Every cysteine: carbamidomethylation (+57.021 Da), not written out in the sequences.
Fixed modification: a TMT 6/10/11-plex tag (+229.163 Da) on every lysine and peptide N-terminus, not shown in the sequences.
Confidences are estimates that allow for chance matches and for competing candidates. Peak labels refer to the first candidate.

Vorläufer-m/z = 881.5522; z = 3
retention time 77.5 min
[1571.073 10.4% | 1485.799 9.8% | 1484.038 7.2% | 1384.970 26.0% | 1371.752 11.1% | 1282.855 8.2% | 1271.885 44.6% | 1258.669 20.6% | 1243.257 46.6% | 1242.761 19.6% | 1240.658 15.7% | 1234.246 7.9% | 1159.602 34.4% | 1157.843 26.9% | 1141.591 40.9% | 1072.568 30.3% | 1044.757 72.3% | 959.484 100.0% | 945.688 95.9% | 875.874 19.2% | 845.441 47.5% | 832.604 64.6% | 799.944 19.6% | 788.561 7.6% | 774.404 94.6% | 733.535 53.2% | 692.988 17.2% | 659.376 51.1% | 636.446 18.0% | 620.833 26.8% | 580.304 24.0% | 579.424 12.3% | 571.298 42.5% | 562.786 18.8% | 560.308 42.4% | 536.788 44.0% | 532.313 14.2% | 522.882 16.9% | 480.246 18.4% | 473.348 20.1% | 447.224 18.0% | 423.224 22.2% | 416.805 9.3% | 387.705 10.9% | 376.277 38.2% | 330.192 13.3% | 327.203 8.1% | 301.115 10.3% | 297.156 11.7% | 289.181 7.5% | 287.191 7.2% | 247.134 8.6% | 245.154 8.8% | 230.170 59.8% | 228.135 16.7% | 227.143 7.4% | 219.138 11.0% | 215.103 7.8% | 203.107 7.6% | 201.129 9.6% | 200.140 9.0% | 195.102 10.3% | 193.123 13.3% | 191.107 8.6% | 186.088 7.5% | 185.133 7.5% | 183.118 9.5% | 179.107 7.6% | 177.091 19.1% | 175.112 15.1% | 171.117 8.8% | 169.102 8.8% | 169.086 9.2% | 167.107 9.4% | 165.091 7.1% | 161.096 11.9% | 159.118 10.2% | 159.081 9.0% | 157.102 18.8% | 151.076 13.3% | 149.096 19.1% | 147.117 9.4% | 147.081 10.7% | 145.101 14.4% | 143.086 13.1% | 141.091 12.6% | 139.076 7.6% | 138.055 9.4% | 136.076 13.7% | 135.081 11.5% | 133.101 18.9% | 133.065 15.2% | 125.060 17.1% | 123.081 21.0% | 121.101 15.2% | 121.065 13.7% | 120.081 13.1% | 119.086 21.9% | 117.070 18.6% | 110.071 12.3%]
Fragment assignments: 376.277 y1 | 733.535 y2 | 832.604 y3 | 416.805 y3²⁺ | 945.688 y4 | 473.348 y4²⁺ | 1044.757 y5 | 522.882 y5²⁺ | 1157.843 y6 | 579.424 y6²⁺ | 1271.885 y7 | 636.446 y7²⁺ | 1384.970 y8 | 692.988 y8²⁺ | 1484.038 y9 | 1571.073 y10 | 287.191 b1 | 447.224 b2 | 560.308 b3 | 659.376 b4 | 774.404 b5 | 845.441 b6 | 959.484 b7 | 1072.568 b8 | 1159.602 b9 | 1258.669 b10 | 1371.752 b11 | 1485.799 b12 | 1141.591 b9-H2O | 1240.658 b10-H2O | 532.313 a3 | 875.874 precursor-NH3³⁺ | 186.088 internal-AN | 200.140 internal-NL-CO | 215.103 internal-VD | 228.135 internal-NL | 301.115 internal-DAN | 327.203 internal-VLN | 230.170 intact tag
Interpretation: GCIVDANLSVLNLVIVKK
Certainty: 99%
Modifications: only the fixed ones
Chemical formula: C111[13C]12H215N26[15N]3O31S
Monoisotopic mass: 2641.6173 Da
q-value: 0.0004
From protein: Small ribosomal subunit protein eS6 (Rps6, P62754)

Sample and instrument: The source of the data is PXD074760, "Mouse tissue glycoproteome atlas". The biological source of the sample is Mus musculus. RIPA lysis, acetone precipitation, reduction/alkylation, trypsin digestion, TMT11plex labelling per tissue (5 male, 5 female, pooled reference), ZIC-HILIC glycopeptide enrichment; nanoLC on Aurora column, Orbitrap Exploris 240, positive DDA, stepped HCD for glycopeptides. Experimental condition: strain: C57BL/6N; material: small intestine; extract: glycopeptide enriched (ZIC-HILIC); sex: 5 male and 5 female mice plus pooled reference in one TMT set. Digestion enzyme: trypsin. Acquisition: HCD on Orbitrap Exploris 240.